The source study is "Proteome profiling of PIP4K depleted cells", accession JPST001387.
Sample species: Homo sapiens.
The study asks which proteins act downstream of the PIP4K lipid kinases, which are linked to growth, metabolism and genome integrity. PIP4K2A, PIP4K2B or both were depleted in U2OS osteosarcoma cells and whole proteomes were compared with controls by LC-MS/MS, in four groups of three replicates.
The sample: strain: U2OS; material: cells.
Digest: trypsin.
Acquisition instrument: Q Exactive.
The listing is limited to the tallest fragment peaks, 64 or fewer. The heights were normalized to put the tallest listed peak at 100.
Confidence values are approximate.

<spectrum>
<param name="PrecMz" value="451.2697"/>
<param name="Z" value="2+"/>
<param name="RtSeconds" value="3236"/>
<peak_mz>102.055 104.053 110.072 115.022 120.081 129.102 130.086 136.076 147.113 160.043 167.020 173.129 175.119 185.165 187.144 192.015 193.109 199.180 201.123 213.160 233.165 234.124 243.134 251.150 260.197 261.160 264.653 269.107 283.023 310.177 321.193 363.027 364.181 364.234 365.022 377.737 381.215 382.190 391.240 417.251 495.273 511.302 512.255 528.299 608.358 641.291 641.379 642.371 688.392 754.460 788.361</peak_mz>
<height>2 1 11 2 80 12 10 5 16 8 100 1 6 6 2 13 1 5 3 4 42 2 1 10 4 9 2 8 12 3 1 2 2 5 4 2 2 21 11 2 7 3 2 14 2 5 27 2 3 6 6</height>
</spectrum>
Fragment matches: y1 = 147.113, y2 = 260.197, y3 = 391.240, y4 = 528.299, y4++ = 264.653, y5 = 641.379, y5++ = 321.193, y6 = 754.460, y6++ = 377.737, b2 = 261.160, b4 = 511.302, y1-H2O = 129.102, y1-NH3 = 130.086, a2 = 233.165, internal-LH = 251.150, internal-HM = 269.107, internal-LLH = 364.234, internal-LHM = 382.190, internal-LLHM = 495.273, immonium M = 104.053, immonium H = 110.072, immonium F = 120.081
Best hit: FLLHMLK (confident)
Theoretical neutral mass: 900.5255 Da | Precursor mass error: -0.8 ppm | Explained intensity: 59% | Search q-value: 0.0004 | Organism: Homo sapiens | Observed mass: 900.525 Da | Peptide ends: one end was not made by the enzyme | Order not shown by the fragments: none